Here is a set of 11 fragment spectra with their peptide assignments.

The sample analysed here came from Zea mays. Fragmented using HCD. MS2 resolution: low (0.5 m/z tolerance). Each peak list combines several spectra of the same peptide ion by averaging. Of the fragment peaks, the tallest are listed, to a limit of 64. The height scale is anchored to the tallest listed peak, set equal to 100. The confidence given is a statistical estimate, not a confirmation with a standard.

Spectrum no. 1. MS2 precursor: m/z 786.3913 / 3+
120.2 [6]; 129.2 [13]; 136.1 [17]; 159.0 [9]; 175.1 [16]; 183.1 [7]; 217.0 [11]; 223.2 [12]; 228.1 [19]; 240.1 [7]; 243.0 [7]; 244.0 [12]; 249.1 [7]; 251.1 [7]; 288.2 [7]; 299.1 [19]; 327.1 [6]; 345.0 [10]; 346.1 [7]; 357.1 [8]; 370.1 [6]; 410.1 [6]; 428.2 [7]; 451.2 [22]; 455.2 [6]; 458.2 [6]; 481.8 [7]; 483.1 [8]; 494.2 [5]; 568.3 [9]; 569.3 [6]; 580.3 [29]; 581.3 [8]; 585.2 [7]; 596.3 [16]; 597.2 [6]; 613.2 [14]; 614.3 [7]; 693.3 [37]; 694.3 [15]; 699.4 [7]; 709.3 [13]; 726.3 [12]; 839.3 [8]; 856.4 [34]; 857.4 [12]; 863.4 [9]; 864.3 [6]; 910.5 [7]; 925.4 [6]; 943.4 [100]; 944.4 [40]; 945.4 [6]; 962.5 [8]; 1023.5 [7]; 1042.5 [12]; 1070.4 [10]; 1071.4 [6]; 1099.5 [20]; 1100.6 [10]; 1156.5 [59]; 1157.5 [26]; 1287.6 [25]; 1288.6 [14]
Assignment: LNAAGWISEQMGGVSYLEYLR
P(correct): 99%
Fragment ions: 136.1 immonium Y, 159.0 immonium W, 175.1 y1, 228.1 b2, 288.2 y2, 299.1 b3, 370.1 b4, 410.1 b5-NH3, 451.2 y3, 580.3 y4, 581.3 y4 isotope, 585.2 a6, 596.3 b6-NH3, 597.2 b6-NH3 isotope, 613.2 b6, 614.3 b6 isotope, 693.3 y5, 694.3 y5 isotope, 709.3 b7-NH3, 726.3 b7, 839.3 y6-NH3, 856.4 y6, 857.4 y6 isotope, 943.4 y7, 944.4 y7 isotope, 1042.5 y8, 1070.4 b10, 1071.4 b10 isotope, 1099.5 y9, 1100.6 y9 isotope, 1156.5 y10, 1157.5 y10 isotope, 1287.6 y11, 1288.6 y11 isotope

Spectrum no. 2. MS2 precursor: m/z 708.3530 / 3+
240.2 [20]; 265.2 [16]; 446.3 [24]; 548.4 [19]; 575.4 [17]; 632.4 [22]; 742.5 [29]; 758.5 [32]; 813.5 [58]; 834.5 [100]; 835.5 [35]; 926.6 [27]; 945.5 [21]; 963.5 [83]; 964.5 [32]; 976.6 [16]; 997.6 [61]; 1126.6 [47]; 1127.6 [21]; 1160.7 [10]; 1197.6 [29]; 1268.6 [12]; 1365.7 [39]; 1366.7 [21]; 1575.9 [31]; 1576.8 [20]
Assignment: LAPEHPLPAAYEDSWEGLK
P(correct): 99%
Fragment ions: 265.2 b3-NH3, 446.3 y4, 548.4 b5, 632.4 y5, 758.5 b7, 834.5 y7, 835.5 y7 isotope, 926.6 b9, 945.5 y8-H2O, 963.5 y8, 964.5 y8 isotope, 997.6 b10, 1126.6 y9, 1127.6 y9 isotope, 1160.7 b11, 1197.6 y10, 1268.6 y11, 1365.7 y12, 1366.7 y12 isotope, 1575.9 y14, 1576.8 y14 isotope

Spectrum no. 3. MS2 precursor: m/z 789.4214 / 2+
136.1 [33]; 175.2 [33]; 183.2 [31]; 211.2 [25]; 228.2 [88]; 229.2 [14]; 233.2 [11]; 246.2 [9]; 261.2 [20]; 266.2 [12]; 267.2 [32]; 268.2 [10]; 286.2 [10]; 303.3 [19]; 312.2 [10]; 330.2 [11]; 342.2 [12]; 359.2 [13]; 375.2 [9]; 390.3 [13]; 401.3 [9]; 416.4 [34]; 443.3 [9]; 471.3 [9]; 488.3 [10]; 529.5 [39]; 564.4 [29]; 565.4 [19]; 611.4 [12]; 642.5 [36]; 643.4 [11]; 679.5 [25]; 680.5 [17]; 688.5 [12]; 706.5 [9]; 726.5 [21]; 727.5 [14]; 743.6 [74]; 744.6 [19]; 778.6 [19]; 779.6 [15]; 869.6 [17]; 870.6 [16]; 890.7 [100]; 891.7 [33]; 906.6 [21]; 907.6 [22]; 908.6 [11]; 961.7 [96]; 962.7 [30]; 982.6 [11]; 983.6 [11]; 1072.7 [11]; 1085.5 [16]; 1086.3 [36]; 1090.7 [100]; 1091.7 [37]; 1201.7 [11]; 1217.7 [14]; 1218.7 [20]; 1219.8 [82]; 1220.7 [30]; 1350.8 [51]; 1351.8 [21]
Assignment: LNMEEAFTLLLQR
P(correct): 99%
Fragment ions: 175.2 y1, 211.2 b2-NH3, 228.2 b2, 286.2 y2-NH3, 303.3 y2, 342.2 b3-NH3, 359.2 b3, 416.4 y3, 471.3 b4-NH3, 488.3 b4, 529.5 y4, 642.5 y5, 643.4 y5 isotope, 688.5 b6, 743.6 y6, 744.6 y6 isotope, 890.7 y7, 891.7 y7 isotope, 961.7 y8, 962.7 y8 isotope, 1072.7 y9-H2O, 1090.7 y9, 1091.7 y9 isotope, 1201.7 y10-H2O, 1219.8 y10, 1220.7 y10 isotope, 1350.8 y11, 1351.8 y11 isotope

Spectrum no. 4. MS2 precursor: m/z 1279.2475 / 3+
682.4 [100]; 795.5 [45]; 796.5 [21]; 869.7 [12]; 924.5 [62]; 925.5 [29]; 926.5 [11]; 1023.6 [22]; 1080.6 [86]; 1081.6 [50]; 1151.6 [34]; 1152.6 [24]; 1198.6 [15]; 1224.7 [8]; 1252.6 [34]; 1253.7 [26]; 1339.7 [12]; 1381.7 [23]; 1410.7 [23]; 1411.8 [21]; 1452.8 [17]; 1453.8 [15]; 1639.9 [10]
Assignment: LVGPEGEEHEFDAPDDAYILDAAETAGVELPYSC(cam)R
P(correct): 90%
Fragment ions: 682.4 y5 or b7, 795.5 y6, 796.5 y6 isotope, 869.7 b16++, 924.5 y7, 925.5 y7 isotope, 1023.6 y8, 1080.6 y9, 1081.6 y9 isotope, 1151.6 y10, 1152.6 y10 isotope, 1224.7 b11, 1252.6 y11, 1253.7 y11 isotope, 1339.7 b12, 1381.7 y12, 1410.7 b13, 1411.8 b13 isotope, 1452.8 y13, 1453.8 y13 isotope

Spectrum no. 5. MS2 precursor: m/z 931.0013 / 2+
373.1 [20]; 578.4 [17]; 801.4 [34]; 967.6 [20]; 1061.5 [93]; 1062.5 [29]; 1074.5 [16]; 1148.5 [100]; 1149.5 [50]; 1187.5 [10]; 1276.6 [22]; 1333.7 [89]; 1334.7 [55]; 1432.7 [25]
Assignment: LVSEVGKSPEEVFEALK
P(correct): 90%
Fragment ions: 578.4 b11++, 801.4 b15++, 1061.5 y9, 1062.5 y9 isotope, 1148.5 y10, 1149.5 y10 isotope, 1276.6 y11, 1333.7 y12, 1334.7 y12 isotope, 1432.7 y13

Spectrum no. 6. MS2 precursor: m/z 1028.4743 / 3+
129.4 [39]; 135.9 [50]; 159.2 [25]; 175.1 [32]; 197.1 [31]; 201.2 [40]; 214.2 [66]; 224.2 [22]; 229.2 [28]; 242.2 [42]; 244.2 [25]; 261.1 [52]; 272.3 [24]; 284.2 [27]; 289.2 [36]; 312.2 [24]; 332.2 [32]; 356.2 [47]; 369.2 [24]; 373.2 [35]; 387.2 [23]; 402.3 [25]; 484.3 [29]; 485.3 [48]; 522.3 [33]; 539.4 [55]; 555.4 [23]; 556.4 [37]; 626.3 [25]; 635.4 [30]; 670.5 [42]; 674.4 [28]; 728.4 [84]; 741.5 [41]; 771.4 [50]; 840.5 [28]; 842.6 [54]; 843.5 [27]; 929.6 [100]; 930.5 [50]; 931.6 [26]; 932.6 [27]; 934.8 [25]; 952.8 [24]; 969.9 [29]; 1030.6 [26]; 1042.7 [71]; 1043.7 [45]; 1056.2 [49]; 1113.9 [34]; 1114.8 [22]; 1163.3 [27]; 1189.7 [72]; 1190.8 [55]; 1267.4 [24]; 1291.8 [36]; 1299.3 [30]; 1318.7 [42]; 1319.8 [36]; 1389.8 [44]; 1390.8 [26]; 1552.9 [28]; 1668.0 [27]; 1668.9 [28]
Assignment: QLMEAADVDGN(deam)GTIDYAEFISATMHLNR
P(correct): 99%
Fragment ions: 175.1 y1, 214.2 a2, 224.2 b2-H2O, 242.2 b2, 272.3 y2-NH3, 289.2 y2, 356.2 b3-NH3, 373.2 b3, 402.3 y3, 484.3 b4-H2O, 485.3 b4-NH3, 539.4 y4, 555.4 b5-H2O, 626.3 b6-H2O, 670.5 y5, 741.5 b7-H2O, 771.4 y6, 840.5 b8-H2O, 842.6 y7, 843.5 y7 isotope, 929.6 y8, 930.5 y8 isotope, 932.6 y16-H2O++, 969.9 y17++, 1030.6 b10, 1042.7 y9, 1043.7 y9 isotope, 1056.2 y19++, 1113.9 y20++, 1163.3 y21++, 1189.7 y10, 1190.8 y10 isotope, 1291.8 y24++, 1318.7 y11, 1319.8 y11 isotope, 1389.8 y12, 1390.8 y12 isotope, 1552.9 y13, 1668.0 y14, 1668.9 y14 isotope

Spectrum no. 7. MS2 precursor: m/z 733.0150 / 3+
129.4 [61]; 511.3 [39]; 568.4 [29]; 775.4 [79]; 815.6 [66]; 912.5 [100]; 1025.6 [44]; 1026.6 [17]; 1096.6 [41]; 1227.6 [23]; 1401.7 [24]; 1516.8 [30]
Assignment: LPDIEIDSSMALHTYC(cam)FGK
P(correct): 99%
Fragment ions: 511.3 y4, 568.4 b5, 775.4 y6, 815.6 y14++, 912.5 y7, 1025.6 y8, 1026.6 y8 isotope, 1096.6 y9, 1227.6 y10, 1401.7 y12, 1516.8 y13

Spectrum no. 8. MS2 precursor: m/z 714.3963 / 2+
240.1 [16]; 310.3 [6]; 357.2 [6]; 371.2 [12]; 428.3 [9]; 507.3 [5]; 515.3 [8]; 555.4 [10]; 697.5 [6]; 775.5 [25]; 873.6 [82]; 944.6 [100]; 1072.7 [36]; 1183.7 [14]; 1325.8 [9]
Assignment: LNQQAVIESQGLK
P(correct): 90%
Fragment ions: 428.3 y4-NH3 or y8-H2O++, 515.3 y5-NH3, 555.4 b5, 873.6 y8, 944.6 y9, 1072.7 y10, 1183.7 y11-NH3

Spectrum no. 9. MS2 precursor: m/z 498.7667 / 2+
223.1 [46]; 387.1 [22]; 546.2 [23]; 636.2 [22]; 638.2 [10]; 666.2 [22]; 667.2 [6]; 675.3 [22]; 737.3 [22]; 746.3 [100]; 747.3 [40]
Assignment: LHAEWAAAK
P(correct): 90%
Fragment ions: 223.1 a2, 546.2 y5, 675.3 y6, 746.3 y7, 747.3 y7 isotope

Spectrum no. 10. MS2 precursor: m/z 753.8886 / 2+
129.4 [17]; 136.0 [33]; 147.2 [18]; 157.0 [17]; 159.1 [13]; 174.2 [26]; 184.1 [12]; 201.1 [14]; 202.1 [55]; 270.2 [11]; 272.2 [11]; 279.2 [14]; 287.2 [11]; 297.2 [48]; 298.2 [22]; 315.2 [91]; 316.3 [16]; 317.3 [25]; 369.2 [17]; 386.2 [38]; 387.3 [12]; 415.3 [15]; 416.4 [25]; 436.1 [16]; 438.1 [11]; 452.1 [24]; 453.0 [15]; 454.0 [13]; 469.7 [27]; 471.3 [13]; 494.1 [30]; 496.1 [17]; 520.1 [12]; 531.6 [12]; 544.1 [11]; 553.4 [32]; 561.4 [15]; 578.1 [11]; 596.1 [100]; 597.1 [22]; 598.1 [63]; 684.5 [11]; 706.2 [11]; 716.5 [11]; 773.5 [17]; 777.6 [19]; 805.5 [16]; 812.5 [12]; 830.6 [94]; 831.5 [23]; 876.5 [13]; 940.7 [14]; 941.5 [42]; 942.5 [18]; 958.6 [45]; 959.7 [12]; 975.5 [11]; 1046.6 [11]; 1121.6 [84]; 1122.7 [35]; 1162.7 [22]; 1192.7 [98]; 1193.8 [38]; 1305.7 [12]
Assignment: NSIAYQGGYHVGLK
P(correct): 99%
Fragment ions: 136.0 immonium Y, 147.2 y1, 174.2 a2, 184.1 b2-H2O, 202.1 b2, 287.2 a3, 297.2 b3-H2O, 315.2 b3, 317.3 y3, 369.2 b4-NH3, 386.2 b4, 387.3 b4 isotope, 416.4 y4, 553.4 y5, 561.4 y10++, 596.1 b11++, 716.5 y6, 773.5 y7, 812.5 y8-H2O, 830.6 y8, 831.5 y8 isotope, 941.5 y9-NH3, 942.5 y9-NH3 isotope, 958.6 y9, 959.7 y9 isotope, 1121.6 y10, 1122.7 y10 isotope, 1192.7 y11, 1193.8 y11 isotope, 1305.7 y12

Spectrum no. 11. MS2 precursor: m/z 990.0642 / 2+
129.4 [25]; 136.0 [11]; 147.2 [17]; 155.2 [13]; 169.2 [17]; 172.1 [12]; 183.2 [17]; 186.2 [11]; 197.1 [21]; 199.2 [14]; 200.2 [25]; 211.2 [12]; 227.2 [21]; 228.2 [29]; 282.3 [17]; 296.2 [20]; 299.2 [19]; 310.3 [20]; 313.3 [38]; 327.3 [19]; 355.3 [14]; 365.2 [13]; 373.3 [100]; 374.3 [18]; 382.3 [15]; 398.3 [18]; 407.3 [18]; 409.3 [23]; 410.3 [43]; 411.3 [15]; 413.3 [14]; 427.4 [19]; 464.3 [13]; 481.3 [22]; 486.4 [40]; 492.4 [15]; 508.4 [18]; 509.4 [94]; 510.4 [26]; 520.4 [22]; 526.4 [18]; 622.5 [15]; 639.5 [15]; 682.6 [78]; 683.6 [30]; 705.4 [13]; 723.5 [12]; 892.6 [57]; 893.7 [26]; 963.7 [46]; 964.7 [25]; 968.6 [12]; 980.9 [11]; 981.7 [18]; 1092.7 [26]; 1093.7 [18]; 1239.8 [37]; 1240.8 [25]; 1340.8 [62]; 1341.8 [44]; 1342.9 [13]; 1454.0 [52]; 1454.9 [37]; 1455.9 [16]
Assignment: QALNVLTFEAPLPVLPEK
P(correct): 99%
Fragment ions: 147.2 y1, 172.1 a2, 183.2 b2-NH3, 200.2 b2, 296.2 b3-NH3, 313.3 b3, 355.3 y3-H2O, 373.3 y3, 374.3 y3 isotope, 409.3 b4-H2O, 410.3 b4-NH3, 411.3 b4-NH3 isotope, 427.4 b4, 486.4 y4, 508.4 b5-H2O, 509.4 b5-NH3, 510.4 b5-NH3 isotope, 526.4 b5, 622.5 b6-NH3, 639.5 b6, 682.6 y6, 683.6 y6 isotope, 723.5 b7-NH3, 892.6 y8, 893.7 y8 isotope, 963.7 y9, 964.7 y9 isotope, 1092.7 y10, 1093.7 y10 isotope, 1239.8 y11, 1240.8 y11 isotope, 1340.8 y12, 1341.8 y12 isotope, 1454.0 y13, 1454.9 y13 isotope